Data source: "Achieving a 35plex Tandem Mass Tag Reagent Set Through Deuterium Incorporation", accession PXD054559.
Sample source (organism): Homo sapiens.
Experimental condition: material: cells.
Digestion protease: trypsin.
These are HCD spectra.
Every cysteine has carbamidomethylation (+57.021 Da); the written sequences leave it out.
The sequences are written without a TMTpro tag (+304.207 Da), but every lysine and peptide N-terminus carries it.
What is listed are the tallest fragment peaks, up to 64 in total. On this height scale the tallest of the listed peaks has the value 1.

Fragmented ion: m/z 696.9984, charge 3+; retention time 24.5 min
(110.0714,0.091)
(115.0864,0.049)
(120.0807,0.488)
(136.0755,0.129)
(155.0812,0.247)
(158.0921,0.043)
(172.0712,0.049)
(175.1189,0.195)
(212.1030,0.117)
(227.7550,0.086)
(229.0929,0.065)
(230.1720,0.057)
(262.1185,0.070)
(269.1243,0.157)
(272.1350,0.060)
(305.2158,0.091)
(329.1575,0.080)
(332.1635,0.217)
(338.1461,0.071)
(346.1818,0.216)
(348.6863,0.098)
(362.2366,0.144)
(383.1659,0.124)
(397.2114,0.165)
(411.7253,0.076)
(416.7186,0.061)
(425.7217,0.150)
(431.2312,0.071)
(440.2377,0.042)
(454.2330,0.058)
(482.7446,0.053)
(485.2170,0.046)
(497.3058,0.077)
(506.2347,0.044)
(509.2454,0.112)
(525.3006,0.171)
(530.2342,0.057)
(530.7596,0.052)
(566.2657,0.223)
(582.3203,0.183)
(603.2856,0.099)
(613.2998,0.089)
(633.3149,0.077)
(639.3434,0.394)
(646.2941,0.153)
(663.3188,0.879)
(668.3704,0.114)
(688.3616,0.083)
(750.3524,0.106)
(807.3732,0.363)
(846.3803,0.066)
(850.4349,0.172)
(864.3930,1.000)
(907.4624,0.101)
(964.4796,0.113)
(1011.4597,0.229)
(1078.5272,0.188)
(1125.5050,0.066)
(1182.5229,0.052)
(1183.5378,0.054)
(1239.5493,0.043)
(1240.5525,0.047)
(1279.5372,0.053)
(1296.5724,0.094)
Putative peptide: GYGGGPGGGNFGGSPGYGGGR
Confidence: secure, 99%
Also possible: none close
Mods: only the fixed ones
Molecular formula: C84[13C]7H130N26[15N]2O29
Theoretical neutral mass: 2087.9734 Da
Matched intensity: 81%
Measured neutral mass: 2087.973 Da
Assignments: immonium F (120.0807), immonium Y (136.0755), internal GP (155.0812), y1-NH3 (158.0921), internal GN (172.0712), y1 (175.1189), internal GGP (212.1030), internal GGN (229.0929), internal NF (262.1185), internal GGGP (269.1243), y3-NH3 (272.1350), cleaved tag (305.2158), y4-NH3 (329.1575), y7 2+ (332.1635), y4 (346.1818), b1 (362.2366), internal PGGGN (383.1659), a2 (497.3058), y11 2+ (506.2347), y5 (509.2454), b2 (525.3006), internal PGGGNF (530.2342), y6 (566.2657), b3 (582.3203), b4 (639.3434), y7-NH3 (646.2941), y7 (663.3188), y8 (750.3524), y9 (807.3732), y10-H2O (846.3803), b7 (850.4349), y10 (864.3930), b8 (907.4624), b9 (964.4796), y11 (1011.4597), b10 (1078.5272), y12 (1125.5050), y13 (1182.5229), y14 (1239.5493), y14 M+1 (1240.5525), y15-NH3 (1279.5372), y15 (1296.5724)